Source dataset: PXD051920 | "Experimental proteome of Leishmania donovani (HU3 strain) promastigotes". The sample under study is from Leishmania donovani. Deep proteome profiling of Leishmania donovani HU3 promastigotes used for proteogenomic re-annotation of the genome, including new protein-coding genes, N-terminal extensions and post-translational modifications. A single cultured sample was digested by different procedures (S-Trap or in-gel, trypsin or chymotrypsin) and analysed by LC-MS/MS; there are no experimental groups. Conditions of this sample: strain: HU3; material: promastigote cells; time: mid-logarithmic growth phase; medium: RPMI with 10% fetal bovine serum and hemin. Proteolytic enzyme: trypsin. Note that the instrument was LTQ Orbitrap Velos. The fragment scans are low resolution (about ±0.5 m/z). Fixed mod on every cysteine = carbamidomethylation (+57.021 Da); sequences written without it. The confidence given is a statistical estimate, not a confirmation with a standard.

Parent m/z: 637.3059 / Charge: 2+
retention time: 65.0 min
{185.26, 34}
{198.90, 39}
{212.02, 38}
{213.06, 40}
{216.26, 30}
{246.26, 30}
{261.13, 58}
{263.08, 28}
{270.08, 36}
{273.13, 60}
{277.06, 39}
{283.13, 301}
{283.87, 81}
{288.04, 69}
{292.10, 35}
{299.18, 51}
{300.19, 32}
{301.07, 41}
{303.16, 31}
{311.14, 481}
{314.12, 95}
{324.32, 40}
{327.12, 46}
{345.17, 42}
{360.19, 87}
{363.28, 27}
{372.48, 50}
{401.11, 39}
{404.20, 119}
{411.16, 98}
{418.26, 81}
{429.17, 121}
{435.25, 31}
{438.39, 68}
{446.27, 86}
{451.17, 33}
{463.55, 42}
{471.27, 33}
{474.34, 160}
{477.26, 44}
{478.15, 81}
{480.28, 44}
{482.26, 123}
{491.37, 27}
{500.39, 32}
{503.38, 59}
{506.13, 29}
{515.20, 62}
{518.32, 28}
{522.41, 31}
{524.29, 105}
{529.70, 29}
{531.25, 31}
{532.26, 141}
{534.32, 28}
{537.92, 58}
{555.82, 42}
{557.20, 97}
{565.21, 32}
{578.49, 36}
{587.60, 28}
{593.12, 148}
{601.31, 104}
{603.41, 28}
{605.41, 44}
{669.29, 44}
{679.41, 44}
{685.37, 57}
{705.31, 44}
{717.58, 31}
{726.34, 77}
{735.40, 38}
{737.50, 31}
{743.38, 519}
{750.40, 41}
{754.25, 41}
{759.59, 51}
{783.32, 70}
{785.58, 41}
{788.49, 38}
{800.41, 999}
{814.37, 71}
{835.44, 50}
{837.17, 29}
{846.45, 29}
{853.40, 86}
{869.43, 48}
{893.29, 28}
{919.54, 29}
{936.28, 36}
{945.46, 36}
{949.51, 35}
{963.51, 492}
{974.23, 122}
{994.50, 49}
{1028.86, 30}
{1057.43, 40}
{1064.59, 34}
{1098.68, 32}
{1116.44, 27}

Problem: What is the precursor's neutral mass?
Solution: 1272.597 Da, from (m/z − 1.00728) × 2.

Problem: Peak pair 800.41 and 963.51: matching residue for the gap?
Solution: Measured gap 163.10 versus residue mass 163.06: a match to tyrosine (Y).

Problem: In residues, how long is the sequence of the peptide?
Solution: Length: 10 residues.

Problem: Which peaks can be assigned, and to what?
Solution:
y(2): 303.16
y(3): 404.20
y(4): 532.26
y(6): 743.38
y(7): 800.41
y(8): 963.51
y(8)^2+: 482.26
b(2): 311.14
b(3): 474.34
b(4): 531.25
y(6)-NH3: 726.34
y(8)-H2O: 945.46
b(7)-NH3: 853.40
a(2): 283.13
a(3): 446.27

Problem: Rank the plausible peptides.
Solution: FYYGPNQTQR (confidence 99%)